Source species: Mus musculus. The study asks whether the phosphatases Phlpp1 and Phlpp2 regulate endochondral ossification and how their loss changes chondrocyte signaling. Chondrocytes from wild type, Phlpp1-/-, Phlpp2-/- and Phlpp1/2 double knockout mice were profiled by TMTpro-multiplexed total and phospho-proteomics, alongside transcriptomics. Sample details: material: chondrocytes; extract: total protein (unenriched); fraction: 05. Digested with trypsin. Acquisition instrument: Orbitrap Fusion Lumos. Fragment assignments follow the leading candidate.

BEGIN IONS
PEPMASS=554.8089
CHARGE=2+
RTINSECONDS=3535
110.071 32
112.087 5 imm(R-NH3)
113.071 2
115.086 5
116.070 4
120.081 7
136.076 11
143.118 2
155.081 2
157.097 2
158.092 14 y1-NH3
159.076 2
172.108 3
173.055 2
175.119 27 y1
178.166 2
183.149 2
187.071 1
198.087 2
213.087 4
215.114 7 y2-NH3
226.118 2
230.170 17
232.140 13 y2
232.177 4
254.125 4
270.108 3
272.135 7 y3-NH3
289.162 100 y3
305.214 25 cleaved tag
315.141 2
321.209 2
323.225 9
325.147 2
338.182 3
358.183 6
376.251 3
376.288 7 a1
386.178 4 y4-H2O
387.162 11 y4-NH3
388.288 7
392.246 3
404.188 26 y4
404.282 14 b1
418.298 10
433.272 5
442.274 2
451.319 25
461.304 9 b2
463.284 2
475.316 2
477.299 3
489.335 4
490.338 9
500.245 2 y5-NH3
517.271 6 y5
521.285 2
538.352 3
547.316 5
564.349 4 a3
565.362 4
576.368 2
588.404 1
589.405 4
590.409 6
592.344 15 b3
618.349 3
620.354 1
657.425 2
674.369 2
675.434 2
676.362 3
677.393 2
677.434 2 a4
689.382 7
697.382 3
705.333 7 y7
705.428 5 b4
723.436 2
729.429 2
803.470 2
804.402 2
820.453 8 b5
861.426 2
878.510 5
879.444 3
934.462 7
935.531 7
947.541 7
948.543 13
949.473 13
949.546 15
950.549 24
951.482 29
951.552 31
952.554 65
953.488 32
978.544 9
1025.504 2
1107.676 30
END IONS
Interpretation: (+304.21)-VGMLN(+0.98)GGR
Match confidence: 0.99
Next best: nothing close
Modified residues: a TMTpro tag on the N-terminus and deamidation on N5
Intensity explained: 36%
Backbone bonds with an ion: 7 of 7
Protein match: SEC23-interacting protein (Sec23ip, Q6NZC7)
Precursor neutral mass: 1107.603 Da
Order not shown by the fragments: none